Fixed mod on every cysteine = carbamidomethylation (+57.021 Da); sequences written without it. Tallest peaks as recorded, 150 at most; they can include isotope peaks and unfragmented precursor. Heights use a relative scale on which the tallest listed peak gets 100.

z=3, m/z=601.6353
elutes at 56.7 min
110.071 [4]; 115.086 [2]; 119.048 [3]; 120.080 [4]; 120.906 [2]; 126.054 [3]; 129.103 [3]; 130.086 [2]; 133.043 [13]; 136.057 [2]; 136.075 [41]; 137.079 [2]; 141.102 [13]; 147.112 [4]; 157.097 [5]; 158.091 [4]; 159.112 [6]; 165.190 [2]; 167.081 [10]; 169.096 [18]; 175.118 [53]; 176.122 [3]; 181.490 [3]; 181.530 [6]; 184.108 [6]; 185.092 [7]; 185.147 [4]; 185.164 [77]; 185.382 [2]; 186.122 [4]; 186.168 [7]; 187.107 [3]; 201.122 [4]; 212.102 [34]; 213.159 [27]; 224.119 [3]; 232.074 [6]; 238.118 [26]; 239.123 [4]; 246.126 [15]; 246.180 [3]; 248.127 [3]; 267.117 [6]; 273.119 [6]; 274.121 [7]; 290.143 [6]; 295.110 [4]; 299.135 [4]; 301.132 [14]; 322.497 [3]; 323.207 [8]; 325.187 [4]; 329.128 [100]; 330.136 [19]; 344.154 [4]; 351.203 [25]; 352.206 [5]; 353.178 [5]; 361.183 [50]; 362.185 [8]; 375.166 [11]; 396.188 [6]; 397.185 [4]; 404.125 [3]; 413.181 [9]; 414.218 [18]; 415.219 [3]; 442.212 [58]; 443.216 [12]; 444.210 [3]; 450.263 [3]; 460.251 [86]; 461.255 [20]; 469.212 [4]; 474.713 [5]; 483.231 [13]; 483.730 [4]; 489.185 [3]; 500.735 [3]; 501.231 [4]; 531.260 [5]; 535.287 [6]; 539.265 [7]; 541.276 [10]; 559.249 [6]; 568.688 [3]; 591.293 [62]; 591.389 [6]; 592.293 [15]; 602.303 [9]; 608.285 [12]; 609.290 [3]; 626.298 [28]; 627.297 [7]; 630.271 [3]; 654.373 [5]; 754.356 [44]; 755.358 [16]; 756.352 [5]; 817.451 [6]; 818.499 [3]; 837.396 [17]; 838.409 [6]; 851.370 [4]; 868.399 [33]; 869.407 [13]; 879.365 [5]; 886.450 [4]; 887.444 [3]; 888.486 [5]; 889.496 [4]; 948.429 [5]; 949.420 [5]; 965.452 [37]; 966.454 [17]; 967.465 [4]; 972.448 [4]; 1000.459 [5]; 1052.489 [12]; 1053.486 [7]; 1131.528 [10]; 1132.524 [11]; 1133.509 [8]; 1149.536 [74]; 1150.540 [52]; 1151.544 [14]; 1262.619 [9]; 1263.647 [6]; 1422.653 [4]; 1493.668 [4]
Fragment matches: 175.118 y1 +R, 290.143 y2 +D, 361.183 y3 +A, 460.251 y4 +V, 591.293 y5 +M, 754.356 y6 +Y, 868.399 y7 +N, 965.452 y8 +P, 483.231 y8(2+), 1052.489 y9 +S, 1149.536 y10 +P, 1262.619 y11 +L, 1422.653 y12 +C, 213.159 b2 +VI, 541.276 b5 +PAC, 158.091 y1-NH3, 273.119 y2-NH3, 344.154 y3-NH3, 851.370 y7-NH3, 948.429 y8-NH3, 474.713 y8-NH3(2+), 1131.528 y10-H2O, 185.164 a2, 141.102 internal PA-CO, 157.097 internal PS-CO, 167.081 internal PS-H2O, 169.096 internal PA, 184.108 internal PN-CO, 185.092 internal PS, 212.102 internal PN, 232.074 internal AC, 246.126 internal CL-CO, 267.117 internal YM-CO, 274.121 internal CL, 295.110 internal YM, 299.135 internal SPN, 329.128 internal PAC, 375.166 internal PNY, 396.188 internal PSPN, 442.212 internal IPAC, 539.265 internal PACLP, 559.249 internal PSPNY, 626.298 internal PACLPS, 133.043 Imm-C(cam), 136.075 Imm-Y, 137.079 Imm-Y iso1, 176.122 y1 iso1, 186.168 a2 iso1, 362.185 y3 iso1, 443.216 internal IPAC iso1, 461.255 y4 iso1, 483.730 y8(2+) iso1, 592.293 y5 iso1, 627.297 internal PACLPS iso1, 755.358 y6 iso1, 869.407 y7 iso1, 966.454 y8 iso1, 967.465 y8 iso2, 1053.486 y9 iso1, 1132.524 y10-H2O iso1, 1150.540 y10 iso1, 1151.544 y10 iso2
Call: VIPACLPSPNYMVADR
P(correct): 0.99
PTMs: only the fixed ones | Calculated mass: 1801.8855 Da | Share of listed intensity explained: 77% | Backbone bonds with an ion: 13 of 15 | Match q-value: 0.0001 | Source protein: Plasminogen (Plg, P20918) | Residues: 683-698 | Taxon: Mus musculus | Precursor neutral mass: 1801.884 Da | Order taken from the database: V1-I2, P3-A4

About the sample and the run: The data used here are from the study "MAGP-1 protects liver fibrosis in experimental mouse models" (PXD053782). The biological material was derived from Mus musculus. Experimental condition: material: liver extracellular matrix scaffold; genotype: wild type (Mfap2+/+ littermate); treatment: carbon tetrachloride (CCl4) injection; time: 8 weeks of CCl4; extract: decellularized insoluble matrix, in-solution digest. Digestion of the proteins employed trypsin. The spectra come from LTQ Orbitrap Elite, and fragmentation was by HCD.